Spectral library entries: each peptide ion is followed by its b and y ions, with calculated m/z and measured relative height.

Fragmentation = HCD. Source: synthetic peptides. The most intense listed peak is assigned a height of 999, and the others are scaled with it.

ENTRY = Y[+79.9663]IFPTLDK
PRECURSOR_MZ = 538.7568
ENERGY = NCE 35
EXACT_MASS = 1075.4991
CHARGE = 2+
"Peak m/z","relative abundance","Ion"
"147.113","150","y1"
"262.140","250","y2"
"287.166","60","y5++"
"357.121","230","b2"
"360.700","10","y6++"
"375.224","280","y3"
"476.271","200","y4"
"504.189","20","b3"
"573.324","999","y5"
"720.393","689","y6"
"833.477","10","y7"

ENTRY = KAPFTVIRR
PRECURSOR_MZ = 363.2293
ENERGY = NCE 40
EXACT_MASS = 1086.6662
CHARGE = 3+
"Peak m/z","relative abundance","Ion"
"175.119","999","y1"
"200.139","46","b2"
"272.190","46","y4++"
"322.714","163","y5++"
"331.220","46","y2"
"396.248","395","y6++"
"444.304","105","y3"
"444.774","534","y7++"
"480.293","163","y8++"
"543.373","81","y4"
"644.420","198","y5"
"791.489","116","y6"

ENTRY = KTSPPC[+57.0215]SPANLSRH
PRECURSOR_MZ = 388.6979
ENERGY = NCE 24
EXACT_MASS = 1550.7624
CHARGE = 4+
"Peak m/z","relative abundance","Ion"
"156.077","240","y1"
"230.150","20","b2"
"256.147","50","b5++"
"256.651","30","y4++"
"265.480","110","y7+++"
"294.491","30","y8+++"
"312.178","30","y2"
"313.672","20","y5++"
"317.182","150","b3"
"336.163","40","b6++"
"349.191","50","y6++"
"379.679","20","b7++"
"380.186","60","y10+++"
"397.717","999","y7++"
"399.210","170","y3"
"412.536","50","y11+++"
"414.235","400","b4"
"441.233","809","y8++"
"466.238","20","b13+++"
"511.287","130","b5"
"512.294","110","y4"
"521.248","330","y9++"
"569.775","160","y10++"
"577.287","30","b11++"
"626.337","140","y5"
"671.318","60","b6"
"697.374","120","y6"
"794.427","100","y7"
"881.459","10","y8"

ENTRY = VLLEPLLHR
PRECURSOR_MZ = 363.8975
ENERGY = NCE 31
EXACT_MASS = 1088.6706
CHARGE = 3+
"Peak m/z","relative abundance","Ion"
"156.593","10","y2++"
"175.119","210","y1"
"213.135","10","y3++"
"213.160","120","b2"
"269.677","20","y4++"
"312.178","230","y2"
"318.203","629","y5++"
"326.244","10","b3"
"425.262","410","y3"
"538.346","250","y4"
"635.399","999","y5"
"764.441","160","y6"
"877.525","40","y7"

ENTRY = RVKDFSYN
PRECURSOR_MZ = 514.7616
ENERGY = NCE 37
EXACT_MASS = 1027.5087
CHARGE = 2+
"Peak m/z","relative abundance","Ion"
"133.061","969","y1"
"250.153","50","b4++"
"256.177","50","b2"
"296.124","260","y2"
"323.687","60","b5++"
"367.203","120","b6++"
"384.272","210","b3"
"448.735","60","b7++"
"499.299","999","b4"
"646.367","260","b5"
"733.399","519","b6"
"896.462","200","b7"

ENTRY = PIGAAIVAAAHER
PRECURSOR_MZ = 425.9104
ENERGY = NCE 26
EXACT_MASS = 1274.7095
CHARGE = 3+
"Peak m/z","relative abundance","Ion"
"175.119","130","y1"
"211.144","420","b2"
"221.114","160","y3++"
"256.632","170","y4++"
"268.166","150","b3"
"292.151","310","y5++"
"304.162","140","y2"
"327.670","509","y6++"
"339.203","150","b4"
"377.204","370","y7++"
"410.240","629","b5"
"433.746","200","y8++"
"441.220","390","y3"
"469.264","210","y9++"
"504.783","80","y10++"
"512.258","519","y4"
"523.324","659","b6"
"533.294","939","y11++"
"583.295","689","y5"
"589.836","250","y12++"
"622.392","180","b7"
"654.332","999","y6"
"693.429","60","b8"
"753.400","549","y7"
"764.466","20","b9"
"866.484","80","y8"
"937.521","30","y9"
"1065.580","10","y11"

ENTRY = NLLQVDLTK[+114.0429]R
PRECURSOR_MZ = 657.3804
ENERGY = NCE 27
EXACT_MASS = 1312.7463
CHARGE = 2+
"Peak m/z","relative abundance","Ion"
"175.119","40","y1"
"228.134","450","b2"
"341.218","430","b3"
"417.257","40","y2"
"469.277","160","b4"
"487.275","40","y7++"
"518.305","110","y3"
"543.817","290","y8++"
"568.345","80","b5"
"600.359","80","y9++"
"631.389","230","y4"
"683.372","30","b6"
"746.416","609","y5"
"796.456","20","b7"
"845.484","999","y6"
"973.543","909","y7"
"1086.627","440","y8"

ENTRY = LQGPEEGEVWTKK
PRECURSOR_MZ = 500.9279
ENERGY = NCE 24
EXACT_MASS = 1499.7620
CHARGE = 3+
"Peak m/z","relative abundance","Ion"
"242.150","160","b2"
"299.171","10","b3"
"331.205","10","y5++"
"376.255","10","y3"
"424.237","20","y7++"
"488.759","10","y8++"
"562.335","40","y4"
"601.806","50","y10++"
"630.317","999","y11++"
"661.403","20","y5"
"694.346","120","y12++"
"840.373","10","b8"
"847.467","20","y7"
"976.510","10","y8"

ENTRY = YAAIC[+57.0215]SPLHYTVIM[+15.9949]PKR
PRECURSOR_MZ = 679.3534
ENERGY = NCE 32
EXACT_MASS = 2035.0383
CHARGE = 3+
"Peak m/z","relative abundance","Ion"
"175.119","378","y1"
"235.108","999","b2"
"306.145","621","b3"
"400.267","135","y3"
"419.229","54","b4"
"547.302","162","y4"
"580.816","216","y9++"
"660.386","81","y5"
"685.884","297","y11++"
"729.400","324","y12++"
"759.455","81","y6"
"809.416","837","y13++"
"860.502","243","y7"
"865.958","351","y14++"
"901.476","702","y15++"
"931.471","54","b16++"
"936.995","270","y16++"
"1023.566","270","y8"
"1160.625","81","y9"
"1370.761","54","y11"

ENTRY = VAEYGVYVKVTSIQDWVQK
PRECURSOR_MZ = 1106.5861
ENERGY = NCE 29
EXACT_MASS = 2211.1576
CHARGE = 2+
"Peak m/z","relative abundance","Ion"
"275.171","833","y2"
"300.155","333","b3"
"374.240","500","y3"
"520.240","666","b5"
"560.319","666","y4"
"619.309","666","b6"
"675.346","333","y5"
"782.372","666","b7"
"803.405","333","y6"
"826.930","333","b15++"
"875.480","333","y15++"
"881.440","500","b8"
"957.012","666","y16++"
"1003.521","500","y8"
"1021.533","333","y17++"
"1057.052","166","y18++"
"1104.568","833","y9"
"1108.604","666","b10"
"1203.637","833","y10"
"1209.651","166","b11"
"1331.732","999","y11"
"1430.800","500","y12"
"1593.864","666","y13"
"1652.853","500","b15"